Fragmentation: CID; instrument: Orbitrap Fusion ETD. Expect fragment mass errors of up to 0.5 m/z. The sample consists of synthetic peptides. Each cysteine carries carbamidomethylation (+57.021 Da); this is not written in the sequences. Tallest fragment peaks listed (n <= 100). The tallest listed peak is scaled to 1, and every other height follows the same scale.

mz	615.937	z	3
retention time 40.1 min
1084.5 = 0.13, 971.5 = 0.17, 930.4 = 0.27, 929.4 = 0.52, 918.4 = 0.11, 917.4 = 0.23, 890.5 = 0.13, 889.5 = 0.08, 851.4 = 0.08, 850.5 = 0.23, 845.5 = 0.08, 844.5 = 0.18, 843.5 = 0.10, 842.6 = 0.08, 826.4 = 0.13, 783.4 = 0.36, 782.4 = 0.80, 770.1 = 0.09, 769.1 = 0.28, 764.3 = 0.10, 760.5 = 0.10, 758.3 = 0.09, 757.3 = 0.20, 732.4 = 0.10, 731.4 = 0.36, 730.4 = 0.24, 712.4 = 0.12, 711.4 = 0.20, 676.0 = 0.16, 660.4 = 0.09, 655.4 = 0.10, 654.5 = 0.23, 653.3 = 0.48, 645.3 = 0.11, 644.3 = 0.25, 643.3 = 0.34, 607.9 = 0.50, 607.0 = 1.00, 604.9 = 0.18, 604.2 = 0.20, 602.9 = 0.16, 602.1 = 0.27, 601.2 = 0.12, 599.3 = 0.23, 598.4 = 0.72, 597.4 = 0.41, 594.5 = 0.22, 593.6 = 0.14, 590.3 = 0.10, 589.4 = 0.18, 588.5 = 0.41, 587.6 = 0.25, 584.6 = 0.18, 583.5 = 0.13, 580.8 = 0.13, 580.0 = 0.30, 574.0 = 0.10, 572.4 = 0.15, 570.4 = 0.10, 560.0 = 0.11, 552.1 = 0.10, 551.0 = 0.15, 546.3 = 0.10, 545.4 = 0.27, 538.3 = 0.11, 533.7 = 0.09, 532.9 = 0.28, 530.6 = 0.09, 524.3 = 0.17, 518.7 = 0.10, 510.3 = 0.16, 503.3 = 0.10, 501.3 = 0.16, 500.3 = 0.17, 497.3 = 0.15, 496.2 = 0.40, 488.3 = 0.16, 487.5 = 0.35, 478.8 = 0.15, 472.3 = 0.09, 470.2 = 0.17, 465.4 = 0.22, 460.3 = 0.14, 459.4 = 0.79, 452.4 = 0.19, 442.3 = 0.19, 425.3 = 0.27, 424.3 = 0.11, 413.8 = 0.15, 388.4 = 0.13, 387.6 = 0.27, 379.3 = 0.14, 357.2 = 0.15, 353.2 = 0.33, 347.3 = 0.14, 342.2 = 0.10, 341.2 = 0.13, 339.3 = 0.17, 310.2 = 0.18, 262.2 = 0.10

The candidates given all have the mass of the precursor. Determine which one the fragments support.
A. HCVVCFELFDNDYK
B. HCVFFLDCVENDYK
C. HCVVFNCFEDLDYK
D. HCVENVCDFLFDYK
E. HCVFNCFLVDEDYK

HCVVFNCFEDLDYK, candidate C.

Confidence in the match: 99%
Interpreted peaks:
782.4,y6
459.4,b7 2+
929.4,y7
653.3,y5
597.4,b9 2+
496.2,b4
783.4,y6 13C
643.3,b5
532.9,b8 2+
769.1,b12 2+
425.3,y3
930.4,y7 13C
545.4,y8 2+
917.4,b7
850.5,b13 2+
654.5,y5 13C
465.4,y7 2+
711.4,b11 2+
757.3,b6
310.2,y2
676.0,y10 2+
497.3,b4 13C
918.4,b7 13C
538.3,y4
764.3,y6-H2O
758.3,b6 13C